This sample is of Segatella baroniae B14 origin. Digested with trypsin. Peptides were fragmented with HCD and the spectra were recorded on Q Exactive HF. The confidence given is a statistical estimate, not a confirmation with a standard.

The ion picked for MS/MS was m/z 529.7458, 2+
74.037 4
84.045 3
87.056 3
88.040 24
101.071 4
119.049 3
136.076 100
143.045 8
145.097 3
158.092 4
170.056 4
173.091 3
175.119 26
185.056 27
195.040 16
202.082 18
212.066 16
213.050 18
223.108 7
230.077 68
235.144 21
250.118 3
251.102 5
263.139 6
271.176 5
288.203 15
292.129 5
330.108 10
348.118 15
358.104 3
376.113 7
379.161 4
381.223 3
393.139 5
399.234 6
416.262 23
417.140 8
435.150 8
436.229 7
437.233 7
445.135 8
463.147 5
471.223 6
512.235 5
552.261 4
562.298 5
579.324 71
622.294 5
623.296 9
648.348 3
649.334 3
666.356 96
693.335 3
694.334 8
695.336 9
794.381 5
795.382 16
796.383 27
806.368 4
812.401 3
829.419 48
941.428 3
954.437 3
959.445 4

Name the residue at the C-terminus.
Arginine, R.

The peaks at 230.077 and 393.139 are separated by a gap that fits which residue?
The residue matching the gap of 163.062 is tyrosine (Y), residue mass 163.063.

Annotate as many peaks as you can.
imm Q-NH3 84.045
imm N 87.056
a_1 88.040
imm Q 101.071
imm Y 136.076
y_1-NH3 158.092
y_1 175.119
a_2 202.082
b_2-H2O 212.066
b_2-NH3 213.050
internal-YS-CO 223.108
b_2 230.077
internal-YS 251.102
y_2-NH3 271.176
y_2 288.203
internal-YQ 292.129
b_3-NH3 376.113
internal-SYQ 379.161
b_3 393.139
y_3-NH3 399.234
y_3 416.262
b_4-NH3 463.147
y_4-NH3 562.298
y_4 579.324
y_5-H2O 648.348
y_5-NH3 649.334
y_5 666.356
y_6-NH3 812.401
y_6 829.419

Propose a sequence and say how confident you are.
DNYSYQLR
Probability correct: 99%
Likely also present: VYTAADFNR, 2+, precursor 528.76. Ions: b_2 263.139, y_3 436.229, y_5 622.294, y_6 693.335, y_7 794.381